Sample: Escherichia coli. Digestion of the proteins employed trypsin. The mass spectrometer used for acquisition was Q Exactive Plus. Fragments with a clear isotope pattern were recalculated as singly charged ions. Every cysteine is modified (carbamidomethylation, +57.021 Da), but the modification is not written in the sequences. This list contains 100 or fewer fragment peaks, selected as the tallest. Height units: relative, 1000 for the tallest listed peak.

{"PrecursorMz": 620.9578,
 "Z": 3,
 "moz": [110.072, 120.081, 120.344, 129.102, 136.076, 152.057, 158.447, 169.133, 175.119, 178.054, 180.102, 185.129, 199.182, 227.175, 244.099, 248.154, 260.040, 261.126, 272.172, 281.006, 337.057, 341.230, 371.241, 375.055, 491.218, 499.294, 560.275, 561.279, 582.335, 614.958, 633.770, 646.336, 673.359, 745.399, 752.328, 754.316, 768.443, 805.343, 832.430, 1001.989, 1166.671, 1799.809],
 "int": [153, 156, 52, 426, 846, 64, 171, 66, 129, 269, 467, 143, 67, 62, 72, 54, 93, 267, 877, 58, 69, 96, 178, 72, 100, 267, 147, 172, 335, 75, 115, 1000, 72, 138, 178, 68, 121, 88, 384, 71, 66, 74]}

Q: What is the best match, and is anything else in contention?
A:
#1 LM[Oxidation]TEFNYNSVM[Oxidation]QVPR - 0.99

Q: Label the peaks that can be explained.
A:
- 175.119: y1 +R
- 272.172: y2 +P
- 371.241: y3 +V
- 499.294: y4 +Q
- 646.336: y5 +M[Oxidation]
- 745.399: y6 +V
- 832.430: y7 +S
- 261.126: b2 +LM[Oxidation]
- 491.218: b4 +TE
- 752.328: b6 +FN
- 582.335: y5-CH4SO
- 614.958: parent-H2O+++
- 120.081: immonium F
- 136.076: immonium Y

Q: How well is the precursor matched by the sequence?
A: Theoretical m/z = 620.9588, thus error = -1.6 ppm.

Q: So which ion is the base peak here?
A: The peak at m/z 646.336 is y5: the last 5 residues (MQVPR), charge 1+.

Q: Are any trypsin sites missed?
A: The peptide contains none.

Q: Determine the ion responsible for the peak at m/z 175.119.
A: The peak at m/z 175.119 is assigned to y1, which represents the last residue (R), charge 1+.